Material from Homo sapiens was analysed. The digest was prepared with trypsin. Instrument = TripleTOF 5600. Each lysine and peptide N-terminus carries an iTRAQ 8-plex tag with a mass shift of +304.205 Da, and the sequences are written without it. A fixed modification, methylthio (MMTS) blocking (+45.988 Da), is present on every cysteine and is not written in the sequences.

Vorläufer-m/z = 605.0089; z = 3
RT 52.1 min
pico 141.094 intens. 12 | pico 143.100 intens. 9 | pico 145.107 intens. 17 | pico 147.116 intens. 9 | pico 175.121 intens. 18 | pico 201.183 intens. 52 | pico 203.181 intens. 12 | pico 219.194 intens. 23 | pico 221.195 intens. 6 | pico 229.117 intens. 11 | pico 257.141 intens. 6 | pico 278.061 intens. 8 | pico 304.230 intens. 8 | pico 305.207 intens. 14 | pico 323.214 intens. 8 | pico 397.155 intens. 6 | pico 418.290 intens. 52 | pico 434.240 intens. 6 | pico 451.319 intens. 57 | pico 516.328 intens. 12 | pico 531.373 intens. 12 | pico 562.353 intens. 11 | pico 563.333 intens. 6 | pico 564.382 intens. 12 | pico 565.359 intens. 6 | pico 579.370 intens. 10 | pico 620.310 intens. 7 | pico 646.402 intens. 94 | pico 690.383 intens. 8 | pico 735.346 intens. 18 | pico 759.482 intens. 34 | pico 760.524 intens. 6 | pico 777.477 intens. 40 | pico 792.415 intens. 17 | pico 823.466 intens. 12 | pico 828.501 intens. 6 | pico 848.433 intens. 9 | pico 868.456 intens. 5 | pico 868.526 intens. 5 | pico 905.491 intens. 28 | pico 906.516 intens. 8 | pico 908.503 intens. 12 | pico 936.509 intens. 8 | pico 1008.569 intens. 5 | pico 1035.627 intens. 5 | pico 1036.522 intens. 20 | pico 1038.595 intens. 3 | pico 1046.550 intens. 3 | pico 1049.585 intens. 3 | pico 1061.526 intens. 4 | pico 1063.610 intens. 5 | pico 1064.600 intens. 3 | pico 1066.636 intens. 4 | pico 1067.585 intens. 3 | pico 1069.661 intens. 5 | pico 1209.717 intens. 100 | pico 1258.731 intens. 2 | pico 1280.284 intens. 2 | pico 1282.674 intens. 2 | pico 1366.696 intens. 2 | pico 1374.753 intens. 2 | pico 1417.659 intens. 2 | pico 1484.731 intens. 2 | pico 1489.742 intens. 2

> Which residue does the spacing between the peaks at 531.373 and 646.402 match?
The gap amounts to 115.029; the matching residue is aspartate (D) at residue mass 115.027.

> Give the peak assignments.
y1 451.319, y2 579.370, y4 777.477, b1 418.290, b2 531.373, b3 646.402, b4 759.482, b5 908.503, y2-NH3 562.353, y6-H2O 1036.522, whole tag 305.207

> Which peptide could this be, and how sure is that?
LIDLCQPTQK
Confidence: confident

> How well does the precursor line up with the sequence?
Since the calculated m/z is 605.0106, the error works out to -2.8 ppm.